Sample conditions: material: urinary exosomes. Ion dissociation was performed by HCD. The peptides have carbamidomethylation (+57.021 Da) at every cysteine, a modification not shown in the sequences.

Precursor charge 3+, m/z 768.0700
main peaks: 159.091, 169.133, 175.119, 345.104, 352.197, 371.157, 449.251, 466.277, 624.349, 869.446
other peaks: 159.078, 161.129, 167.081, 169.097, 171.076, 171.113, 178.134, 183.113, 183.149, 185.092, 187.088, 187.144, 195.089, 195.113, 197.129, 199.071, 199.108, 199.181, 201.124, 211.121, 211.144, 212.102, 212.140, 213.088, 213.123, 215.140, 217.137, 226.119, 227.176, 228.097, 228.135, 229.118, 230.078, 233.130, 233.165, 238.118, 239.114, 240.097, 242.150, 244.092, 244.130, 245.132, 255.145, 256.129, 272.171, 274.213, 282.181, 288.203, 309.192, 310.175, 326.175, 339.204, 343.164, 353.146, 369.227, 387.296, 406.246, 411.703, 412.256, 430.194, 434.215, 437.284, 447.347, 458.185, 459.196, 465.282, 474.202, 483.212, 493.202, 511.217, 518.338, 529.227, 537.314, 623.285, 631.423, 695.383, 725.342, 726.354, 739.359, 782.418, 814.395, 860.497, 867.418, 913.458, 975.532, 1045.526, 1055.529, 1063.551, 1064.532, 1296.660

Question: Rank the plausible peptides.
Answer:
1) PVPGTDSAPLAGLAWSSASAPPPR	99%

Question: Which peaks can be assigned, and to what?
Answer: 159.078 [internal GT] | 159.091 [Imm-W] | 169.097 [internal AP] | 169.133 [a2] | 171.113 [internal GL] | 175.119 [y1] | 183.149 [internal PL-28] | 195.113 [internal PP] | 197.129 [b2] | 211.144 [internal PL] | 238.118 [internal PGT-18] | 242.150 [internal LAG] | 255.145 [y2-17] | 256.129 [internal PGT] | 272.171 [y2] | 282.181 [internal APL] | 339.204 [internal PLAG] | 352.197 [y3-17] | 369.227 [y3] | 371.157 [internal PGTD] | 449.251 [y4-17] | 458.185 [internal PGTDS] | 466.277 [y4] | 529.227 [internal PGTDSA] | 537.314 [y5] | 624.349 [y6] | 695.383 [y7] | 725.342 [b8] | 782.418 [y8] | 869.446 [y9] | 1045.526 [b12-18] | 1055.529 [y10] | 1063.551 [b12] | 1296.660 [y13]

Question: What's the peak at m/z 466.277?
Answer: m/z: 466.277 | Ion: y4 | Description: the last 4 residues (PPPR), charge 1+

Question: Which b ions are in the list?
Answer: b2, b8 and b12.

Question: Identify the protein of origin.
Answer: Multivesicular body subunit 12A (MVB12A, Q96EY5), residues 3 to 26.